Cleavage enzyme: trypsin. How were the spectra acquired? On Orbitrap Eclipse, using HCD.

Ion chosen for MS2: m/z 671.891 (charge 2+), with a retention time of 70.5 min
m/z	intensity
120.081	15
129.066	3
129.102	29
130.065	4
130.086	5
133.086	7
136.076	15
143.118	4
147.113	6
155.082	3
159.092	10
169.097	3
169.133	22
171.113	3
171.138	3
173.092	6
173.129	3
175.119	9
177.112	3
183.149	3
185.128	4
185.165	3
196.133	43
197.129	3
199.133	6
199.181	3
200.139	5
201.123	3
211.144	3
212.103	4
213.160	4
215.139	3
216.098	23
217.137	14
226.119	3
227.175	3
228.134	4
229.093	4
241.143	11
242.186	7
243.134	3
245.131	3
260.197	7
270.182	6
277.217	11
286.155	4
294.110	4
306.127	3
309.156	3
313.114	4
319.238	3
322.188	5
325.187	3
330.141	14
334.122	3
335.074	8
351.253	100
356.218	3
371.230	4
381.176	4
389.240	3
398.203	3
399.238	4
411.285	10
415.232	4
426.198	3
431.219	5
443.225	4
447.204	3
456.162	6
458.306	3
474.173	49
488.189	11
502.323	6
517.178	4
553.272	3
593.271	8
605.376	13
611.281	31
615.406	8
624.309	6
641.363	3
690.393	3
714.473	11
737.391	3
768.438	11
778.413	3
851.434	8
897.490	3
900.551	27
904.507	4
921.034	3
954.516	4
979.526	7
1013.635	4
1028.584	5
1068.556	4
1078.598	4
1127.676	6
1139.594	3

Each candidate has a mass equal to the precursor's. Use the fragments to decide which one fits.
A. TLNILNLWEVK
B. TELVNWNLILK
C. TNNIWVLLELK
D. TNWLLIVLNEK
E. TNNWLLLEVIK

Choice C (TNNIWVLLELK). In terms of matched b and y ions, the counts are 2 for A, 2 for B, 12 for C, 3 for D and 7 for E.

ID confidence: very strong, 99%
Fragment ions: 129.102 y1-18, 900.551 y7, 216.098 b2, 330.141 b3, 714.473 y6, 159.092 immonium W, 615.406 y5, 242.186 y2-18, 260.197 y2, 1127.676 y9, 502.323 y4, 147.113 y1, 130.086 y1-17, 313.114 b3-17, 1013.635 y8, 443.225 b4, 371.230 y3-18, 415.232 a4, 399.238 internal IWV, 356.218 internal LLE, 426.198 b4-17, 389.240 y3